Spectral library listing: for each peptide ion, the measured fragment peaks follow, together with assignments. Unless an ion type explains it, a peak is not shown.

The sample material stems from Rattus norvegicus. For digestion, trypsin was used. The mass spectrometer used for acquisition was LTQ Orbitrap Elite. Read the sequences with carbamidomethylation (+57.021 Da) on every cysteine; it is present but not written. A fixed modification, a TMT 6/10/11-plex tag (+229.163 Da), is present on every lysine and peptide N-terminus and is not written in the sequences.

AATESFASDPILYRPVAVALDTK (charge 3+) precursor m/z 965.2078
183.149 / 57 (int PI-CO) | 211.144 / 49 (int PI) | 230.170 / 393 (intact tag) | 273.212 / 108 (a1) |
301.207 / 199 (b1) | 344.252 / 50 (a2) | 372.245 / 150 (b2) | 376.277 / 84 (y1) |
473.294 / 116 (b3) | 477.324 / 529 (y2) | 574.345 / 68 (y3-H2O) | 592.355 / 96 (y3) |
602.335 / 138 (b4) | 689.366 / 118 (b5) | 776.484 / 87 (y5) | 836.447 / 92 (b6) |
875.549 / 43 (y6) | 893.045 / 999 (y14++) | 946.590 / 48 (y7) | 959.219 / 82 (prec-H2O+++) |
994.523 / 49 (b8) | 1109.531 / 603 (b9) | 1142.702 / 138 (y9)
Match confidence: 99%